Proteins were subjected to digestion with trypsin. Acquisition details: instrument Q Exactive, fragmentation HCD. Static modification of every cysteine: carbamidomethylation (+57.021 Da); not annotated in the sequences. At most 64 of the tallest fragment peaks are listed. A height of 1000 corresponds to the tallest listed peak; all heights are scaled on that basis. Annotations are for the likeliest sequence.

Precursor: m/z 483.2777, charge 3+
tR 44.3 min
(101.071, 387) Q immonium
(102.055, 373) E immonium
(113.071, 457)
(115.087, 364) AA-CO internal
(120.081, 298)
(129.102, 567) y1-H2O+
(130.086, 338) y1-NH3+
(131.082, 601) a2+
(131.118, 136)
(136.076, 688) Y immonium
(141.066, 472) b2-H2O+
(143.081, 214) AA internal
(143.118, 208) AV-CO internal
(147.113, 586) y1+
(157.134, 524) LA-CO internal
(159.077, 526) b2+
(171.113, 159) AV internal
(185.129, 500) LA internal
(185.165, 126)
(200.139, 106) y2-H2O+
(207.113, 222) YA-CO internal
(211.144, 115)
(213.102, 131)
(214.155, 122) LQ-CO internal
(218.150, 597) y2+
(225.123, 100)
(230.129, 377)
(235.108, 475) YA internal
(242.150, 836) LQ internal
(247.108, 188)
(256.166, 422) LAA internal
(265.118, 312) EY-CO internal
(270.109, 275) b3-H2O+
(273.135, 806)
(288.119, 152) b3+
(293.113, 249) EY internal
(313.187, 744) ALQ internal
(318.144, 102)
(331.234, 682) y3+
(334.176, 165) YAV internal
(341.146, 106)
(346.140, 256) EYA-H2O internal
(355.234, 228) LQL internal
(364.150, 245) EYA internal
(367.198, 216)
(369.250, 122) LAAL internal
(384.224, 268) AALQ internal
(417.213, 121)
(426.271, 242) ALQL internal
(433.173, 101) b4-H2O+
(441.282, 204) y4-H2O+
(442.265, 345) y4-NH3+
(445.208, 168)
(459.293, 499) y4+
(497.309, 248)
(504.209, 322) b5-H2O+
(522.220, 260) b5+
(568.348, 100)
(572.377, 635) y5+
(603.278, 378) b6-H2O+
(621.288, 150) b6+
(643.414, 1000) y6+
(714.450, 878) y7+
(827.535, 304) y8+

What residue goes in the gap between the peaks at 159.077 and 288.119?
With a residue mass of 129.043, glutamate (E) matches the gap of 129.042.

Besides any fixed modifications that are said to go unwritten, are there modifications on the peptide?
The answer is no.

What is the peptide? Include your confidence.
GTEYAVLAALQLAK
ID confidence: confident

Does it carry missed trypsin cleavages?
No missed sites.